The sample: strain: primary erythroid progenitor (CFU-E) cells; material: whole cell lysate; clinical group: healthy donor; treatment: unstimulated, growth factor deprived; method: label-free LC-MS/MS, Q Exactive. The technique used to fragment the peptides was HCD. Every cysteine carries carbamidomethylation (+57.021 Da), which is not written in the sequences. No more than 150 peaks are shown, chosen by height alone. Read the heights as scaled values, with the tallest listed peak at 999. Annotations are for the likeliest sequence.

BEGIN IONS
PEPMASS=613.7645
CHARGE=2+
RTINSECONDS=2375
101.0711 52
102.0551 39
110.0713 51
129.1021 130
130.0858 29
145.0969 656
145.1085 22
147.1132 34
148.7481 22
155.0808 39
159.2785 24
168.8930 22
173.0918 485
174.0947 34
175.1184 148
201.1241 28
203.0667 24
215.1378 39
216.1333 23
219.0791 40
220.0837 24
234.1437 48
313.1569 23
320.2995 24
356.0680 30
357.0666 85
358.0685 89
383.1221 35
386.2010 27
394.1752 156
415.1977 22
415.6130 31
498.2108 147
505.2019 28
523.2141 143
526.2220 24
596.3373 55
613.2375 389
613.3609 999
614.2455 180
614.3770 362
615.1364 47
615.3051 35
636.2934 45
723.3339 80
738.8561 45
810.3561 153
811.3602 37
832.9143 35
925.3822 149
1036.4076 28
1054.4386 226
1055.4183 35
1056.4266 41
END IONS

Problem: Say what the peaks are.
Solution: y1 +K at 147.1132, y2 +S at 234.1437, y3 +C at 394.1752, y4 +E at 523.2141, y5 +L at 636.2934, y6 +S at 723.3339, y7 +S at 810.3561, y8 +D at 925.3822, y9 +E at 1054.4386, b2 +TA at 173.0918, y1-H2O at 129.1021, y1-NH3 at 130.0858, y2-H2O at 216.1333, y4-H2O at 505.2019, y9-H2O at 1036.4076, b2-H2O at 155.0808, a2 at 145.0969, internal SL at 201.1241, internal DS at 203.0667, imm. E at 102.0551, b2 13C at 174.0947, y7 13C at 811.3602

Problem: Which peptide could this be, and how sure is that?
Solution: TAEDSSLECSK (99%)

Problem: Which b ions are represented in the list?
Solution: b2.